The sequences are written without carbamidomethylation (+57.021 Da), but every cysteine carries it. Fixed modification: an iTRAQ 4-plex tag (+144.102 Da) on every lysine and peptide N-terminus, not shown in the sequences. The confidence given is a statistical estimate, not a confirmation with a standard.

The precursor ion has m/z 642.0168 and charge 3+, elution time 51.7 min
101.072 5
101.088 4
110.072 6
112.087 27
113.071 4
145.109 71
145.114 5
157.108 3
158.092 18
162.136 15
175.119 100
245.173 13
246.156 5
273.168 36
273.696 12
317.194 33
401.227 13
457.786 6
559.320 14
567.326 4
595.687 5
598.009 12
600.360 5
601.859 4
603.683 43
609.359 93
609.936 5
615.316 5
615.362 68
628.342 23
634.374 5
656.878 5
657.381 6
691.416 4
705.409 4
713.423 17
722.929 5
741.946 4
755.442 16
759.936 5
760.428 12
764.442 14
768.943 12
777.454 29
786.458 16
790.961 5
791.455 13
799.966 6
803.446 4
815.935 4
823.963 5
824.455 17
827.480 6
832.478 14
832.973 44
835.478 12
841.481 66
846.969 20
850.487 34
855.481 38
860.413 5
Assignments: 175.12 -> y1, 609.36 -> precursor-H3PO4³⁺, 145.11 -> whole tag, 273.17 -> b1, 317.19 -> y3, 777.45 -> y12-H3PO4²⁺, 112.09 -> immonium R-NH3, 628.34 -> y6-H3PO4, 158.09 -> y1-NH3, 713.42 -> y11-H3PO4²⁺, 755.44 -> b10-H3PO4²⁺, 559.32 -> y5, 401.23 -> b2, 245.17 -> a1, 657.38 -> y10-H3PO4²⁺ 13C, 457.79 -> b5²⁺, 790.96 -> b11-H3PO4²⁺, 656.88 -> y10-H3PO4²⁺, 634.37 -> b8-H3PO4²⁺, 246.16 -> y2, 101.07 -> immonium Q, 157.11 -> y1-H2O
Possible sequences: {"QQLQKQRS[+79.9663]LEAAR": "99%"}
PTMs: phosphorylation on S8
Chemical formula: C72[13C]6H139N26[15N]2O26P
Calculated mass: 1923.0295 Da
Precursor error: -0.5 ppm
Intensity explained: 49%
Bond coverage: 7 of 12
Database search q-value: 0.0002
Source protein: Intersectin-1 (Itsn1, Q9Z0R4)
Protein's organism: Mus musculus
Measured neutral mass: 1923.029 Da

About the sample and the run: The sample comes from Mus musculus. The sample: material: primary astrocytes; extract: singly phosphorylated peptides; fraction: 2. The proteins were cleaved with trypsin. Note that the instrument was Q Exactive.